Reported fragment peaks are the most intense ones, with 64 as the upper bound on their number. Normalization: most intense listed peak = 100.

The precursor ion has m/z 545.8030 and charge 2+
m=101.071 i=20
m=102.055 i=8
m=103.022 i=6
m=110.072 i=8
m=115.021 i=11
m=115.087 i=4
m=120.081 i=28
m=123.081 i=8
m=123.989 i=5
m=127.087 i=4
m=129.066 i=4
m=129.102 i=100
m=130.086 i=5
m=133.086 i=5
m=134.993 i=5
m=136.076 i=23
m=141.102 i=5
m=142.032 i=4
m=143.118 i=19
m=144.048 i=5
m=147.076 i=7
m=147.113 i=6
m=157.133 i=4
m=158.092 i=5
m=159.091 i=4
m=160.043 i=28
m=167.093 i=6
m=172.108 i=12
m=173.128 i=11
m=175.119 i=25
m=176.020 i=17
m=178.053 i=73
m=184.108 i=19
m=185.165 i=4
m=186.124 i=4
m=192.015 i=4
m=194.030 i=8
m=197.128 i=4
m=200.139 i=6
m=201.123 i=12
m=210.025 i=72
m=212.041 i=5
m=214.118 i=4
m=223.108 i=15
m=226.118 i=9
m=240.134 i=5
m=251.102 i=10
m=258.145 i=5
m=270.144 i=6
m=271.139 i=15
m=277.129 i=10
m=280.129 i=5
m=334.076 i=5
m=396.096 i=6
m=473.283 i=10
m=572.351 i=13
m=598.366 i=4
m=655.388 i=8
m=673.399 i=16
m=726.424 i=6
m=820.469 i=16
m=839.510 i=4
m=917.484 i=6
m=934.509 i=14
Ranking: {"[Carbamidomethyl]-VNFTVGQIR": "good, 85%"}
Mods: carbamidomethylation on the N-terminus
Chemical formula: C48H79N15O14
Calculated mass: 1089.5931 Da
Precursor error: -1.5 ppm
Explained intensity: 35%
Bond coverage: 6 of 8
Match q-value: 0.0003
Residues the ladder does not order: G6-I8
Fragment assignments:
mz,ion
101.071,imm Q
120.081,imm F
129.102,a1
158.092,y1-17
175.119,y1
240.134,internal-TVG-18
258.145,internal-TVG
271.139,b2
473.283,y4
572.351,y5
655.388,y6-18
673.399,y6
820.469,y7
917.484,y8-17
934.509,y8

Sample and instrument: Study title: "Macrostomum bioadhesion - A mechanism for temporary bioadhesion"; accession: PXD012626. Taxon: Macrostomum lignano. Sample details: strain: DV1; material: adhesive footprints. Digestion protease: trypsin. Fragmentation by HCD; spectra measured on Q Exactive.